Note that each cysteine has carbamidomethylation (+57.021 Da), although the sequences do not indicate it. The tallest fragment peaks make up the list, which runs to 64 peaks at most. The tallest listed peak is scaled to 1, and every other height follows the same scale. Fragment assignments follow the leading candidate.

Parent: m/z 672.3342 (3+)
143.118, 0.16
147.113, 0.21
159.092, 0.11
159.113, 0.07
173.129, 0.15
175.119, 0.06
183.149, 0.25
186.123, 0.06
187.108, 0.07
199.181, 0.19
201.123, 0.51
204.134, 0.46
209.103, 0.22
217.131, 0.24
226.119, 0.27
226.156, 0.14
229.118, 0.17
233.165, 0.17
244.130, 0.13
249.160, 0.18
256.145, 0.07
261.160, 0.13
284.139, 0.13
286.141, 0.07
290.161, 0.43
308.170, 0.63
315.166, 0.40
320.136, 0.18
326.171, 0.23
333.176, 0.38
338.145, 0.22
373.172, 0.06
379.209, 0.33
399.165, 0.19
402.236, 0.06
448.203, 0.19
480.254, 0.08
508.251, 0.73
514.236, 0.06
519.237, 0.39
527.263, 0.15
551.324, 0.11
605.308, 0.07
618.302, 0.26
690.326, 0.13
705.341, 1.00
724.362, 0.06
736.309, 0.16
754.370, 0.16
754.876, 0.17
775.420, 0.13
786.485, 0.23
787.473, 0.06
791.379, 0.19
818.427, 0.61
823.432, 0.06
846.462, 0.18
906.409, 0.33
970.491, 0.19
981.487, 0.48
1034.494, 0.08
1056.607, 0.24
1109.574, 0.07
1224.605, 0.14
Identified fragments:
- 147.11: y1+ +K
- 204.13: y2+ +G
- 333.18: y3+ +E
- 448.20: y4+ +D
- 519.24: y5+ +A
- 618.30: y6+ +V
- 705.34: y7+ +S
- 818.43: y8+ +I
- 981.49: y9+ +Y
- 1109.57: y10+ +K
- 1224.61: y11+ +D
- 754.37: y13++ +PW
- 308.17: b3+ +GLH
- 379.21: b4+ +A
- 508.25: b5+ +E
- 605.31: b6+ +P
- 791.38: b7+ +W
- 906.41: b8+ +D
- 1034.49: b9+ +K
- 186.12: y2-H2O+
- 187.11: y2-NH3+
- 315.17: y3-H2O+
- 970.49: y17-H2O++
- 290.16: b3-H2O+
- 143.12: a2+
- 480.25: a5+
- 173.13: internal IS-CO
- 201.12: internal IS
- 209.10: internal HA
- 244.13: internal DK
- 256.15: internal PW-CO
- 284.14: internal PW
- 286.14: internal VAD
- 320.14: internal HAE-H2O
- 338.15: internal HAE
- 373.17: internal SVAD
- 399.17: internal PWD
- 527.26: internal PWDK
- 690.33: internal PWDKY
- 159.09: Imm-W
- 754.88: y13++ 13C
Sequences that fit:
1) GLHAEPWDKYISVADEGK	firm
Modifications: none
Calculated mass: 2013.9796 Da
Intensity explained: 76%
Bonds covered: 15 of 17

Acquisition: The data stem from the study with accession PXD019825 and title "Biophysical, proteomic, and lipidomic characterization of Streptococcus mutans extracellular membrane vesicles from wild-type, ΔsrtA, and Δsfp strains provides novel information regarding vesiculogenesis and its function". Material from Streptococcus mutans serotype C was analysed. Sample details: material: cytoplasmic membrane; medium: Terleckyj defined medium; genotype: sfp deletion. Cleavage enzyme: trypsin. The measurements were made on Q Exactive HF.